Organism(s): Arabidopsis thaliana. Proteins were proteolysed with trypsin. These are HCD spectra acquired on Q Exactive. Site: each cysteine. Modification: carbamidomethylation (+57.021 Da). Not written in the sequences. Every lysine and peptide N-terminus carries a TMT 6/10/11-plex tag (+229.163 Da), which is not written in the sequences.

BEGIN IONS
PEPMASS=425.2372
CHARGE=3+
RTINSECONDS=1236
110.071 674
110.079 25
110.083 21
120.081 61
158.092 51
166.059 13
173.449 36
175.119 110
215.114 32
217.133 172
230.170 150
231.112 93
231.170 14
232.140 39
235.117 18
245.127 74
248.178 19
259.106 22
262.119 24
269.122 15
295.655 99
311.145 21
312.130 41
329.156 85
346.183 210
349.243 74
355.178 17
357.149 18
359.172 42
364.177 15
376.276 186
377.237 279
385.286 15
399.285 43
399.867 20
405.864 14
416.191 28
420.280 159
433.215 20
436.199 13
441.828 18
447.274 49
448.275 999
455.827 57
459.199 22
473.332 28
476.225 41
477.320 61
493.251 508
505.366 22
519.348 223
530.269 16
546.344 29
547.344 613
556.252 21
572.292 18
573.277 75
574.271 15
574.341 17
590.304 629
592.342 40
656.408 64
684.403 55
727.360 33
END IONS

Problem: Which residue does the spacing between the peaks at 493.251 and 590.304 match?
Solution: Peak-to-peak difference 97.053; matches proline (P), residue mass 97.053.

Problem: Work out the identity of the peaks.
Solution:
- 175.119: y1 +R
- 232.140: y2 +G
- 346.183: y3 +N
- 493.251: y4 +F
- 590.304: y5 +P
- 295.655: y5^2
- 727.360: y6 +H
- 377.237: b1 +F
- 448.275: b2 +A
- 547.344: b3 +V
- 684.403: b4 +H
- 158.092: y1-NH3
- 215.114: y2-NH3
- 329.156: y3-NH3
- 476.225: y4-NH3
- 573.277: y5-NH3
- 349.243: a1
- 420.280: a2
- 519.348: a3
- 656.408: a4
- 217.133: internal PF-CO
- 235.117: internal HP
- 245.127: internal PF
- 262.119: internal FN
- 359.172: internal PFN
- 416.191: internal PFNG
- 110.071: imm H
- 120.081: imm F
- 230.170: whole tag

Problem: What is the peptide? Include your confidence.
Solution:
#1 FAVHPFNGR (near certain)

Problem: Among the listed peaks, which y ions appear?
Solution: y1, y2, y3, y4, y5 and y6.

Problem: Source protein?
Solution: Valine--tRNA ligase, mitochondrial 1 (TWN2, P93736), residues 394 to 402 (shared; other genes: 4).

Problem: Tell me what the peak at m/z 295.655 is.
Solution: Identity of m/z 295.655: y5^2 - the last 5 residues (PFNGR), charge 2+.